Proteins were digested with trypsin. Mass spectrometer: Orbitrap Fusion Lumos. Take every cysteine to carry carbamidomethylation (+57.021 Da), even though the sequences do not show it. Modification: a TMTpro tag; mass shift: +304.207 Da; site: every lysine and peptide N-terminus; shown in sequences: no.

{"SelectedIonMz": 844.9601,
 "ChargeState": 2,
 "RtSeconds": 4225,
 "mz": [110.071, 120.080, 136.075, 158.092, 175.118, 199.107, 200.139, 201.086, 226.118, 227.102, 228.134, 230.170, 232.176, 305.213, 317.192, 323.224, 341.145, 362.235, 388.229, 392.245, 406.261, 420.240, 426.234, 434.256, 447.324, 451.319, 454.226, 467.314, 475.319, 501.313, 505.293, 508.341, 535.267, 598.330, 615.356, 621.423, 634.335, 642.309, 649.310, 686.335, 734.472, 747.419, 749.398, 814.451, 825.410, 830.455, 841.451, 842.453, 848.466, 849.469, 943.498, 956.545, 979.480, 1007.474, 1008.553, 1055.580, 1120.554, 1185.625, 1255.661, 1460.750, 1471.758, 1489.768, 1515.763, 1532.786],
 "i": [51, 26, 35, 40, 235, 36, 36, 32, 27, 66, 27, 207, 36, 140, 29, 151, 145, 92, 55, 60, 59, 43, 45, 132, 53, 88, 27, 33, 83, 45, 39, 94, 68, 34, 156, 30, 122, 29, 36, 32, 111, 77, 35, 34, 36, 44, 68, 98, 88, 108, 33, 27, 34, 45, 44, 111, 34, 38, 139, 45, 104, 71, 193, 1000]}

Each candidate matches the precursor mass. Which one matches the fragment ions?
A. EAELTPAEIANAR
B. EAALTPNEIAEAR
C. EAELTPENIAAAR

C fits best.

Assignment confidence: high, 99%
Interpreted peaks: 175.12 y1, 317.19 y3, 388.23 y4, 501.31 y5, 615.36 y6, 841.45 y8, 1055.58 y10, 1255.66 y12, 434.26 b1, 505.29 b2, 634.34 b3, 747.42 b4, 848.47 b5, 158.09 y1-NH3, 598.33 y6-NH3, 830.46 b5-H2O, 406.26 a1, 341.15 internal-PEN, 454.23 internal-PENI, 305.21 intact tag